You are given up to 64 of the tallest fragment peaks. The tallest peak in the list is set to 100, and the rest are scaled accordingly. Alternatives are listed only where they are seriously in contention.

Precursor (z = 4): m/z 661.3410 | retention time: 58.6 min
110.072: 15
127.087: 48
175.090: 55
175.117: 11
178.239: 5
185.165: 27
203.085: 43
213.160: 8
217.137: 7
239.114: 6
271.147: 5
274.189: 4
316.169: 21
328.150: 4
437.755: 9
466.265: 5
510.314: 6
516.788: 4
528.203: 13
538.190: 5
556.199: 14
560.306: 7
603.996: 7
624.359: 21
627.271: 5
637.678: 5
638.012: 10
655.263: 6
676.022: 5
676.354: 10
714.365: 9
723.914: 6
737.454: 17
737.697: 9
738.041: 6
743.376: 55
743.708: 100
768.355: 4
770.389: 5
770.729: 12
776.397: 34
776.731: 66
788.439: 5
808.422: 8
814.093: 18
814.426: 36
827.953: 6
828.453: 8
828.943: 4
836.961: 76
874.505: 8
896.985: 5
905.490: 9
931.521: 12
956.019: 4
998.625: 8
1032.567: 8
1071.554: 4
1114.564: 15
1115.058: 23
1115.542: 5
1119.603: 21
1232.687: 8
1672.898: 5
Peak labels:
743.708	y20^3+ isotope
836.961	y15^2+
776.731	y21^3+ isotope
175.090	a2
743.376	y20^3+
203.085	b2
814.426	y22^3+ isotope
776.397	y21^3+
185.165	int LV-CO
1115.058	y20^2+ isotope
316.169	b3
624.359	y5
1119.603	y10
814.093	y22^3+
110.072	H immonium
1114.564	y20^2+
931.521	y8
175.117	y1
638.012	y17^3+ isotope
676.354	y18^3+ isotope
437.755	y7^2+
905.490	y16^2+
714.365	y19^3+
874.505	y7
1232.687	y11
213.160	int LV
828.453	y15-NH3^2+
1032.567	y9
603.996	y16^3+
560.306	y10^2+
239.114	int TH
510.314	y4
827.953	y15-H2O^2+
723.914	y13^2+
637.678	y17^3+
466.265	y8^2+
788.439	y14^2+
676.022	y18^3+
896.985	y16-NH3^2+
328.150	int PET
274.189	y2
956.019	y17^2+
516.788	y9^2+
Rank 1: AMLVSDDTHPETLLSTGHLNHVVR [0.99]
PTMs: none
Mass error: +2.5 ppm
Explained intensity: 81%
Residues the ladder does not order: A1-M2, T12-L13, H18-L19, H21-V22

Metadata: The biological material was derived from Moorella thermoacetica ATCC 39073. Conditions of this sample: strain: ATCC 39073. Peptides were generated by digestion with trypsin. Acquisition: HCD on Orbitrap Fusion Lumos.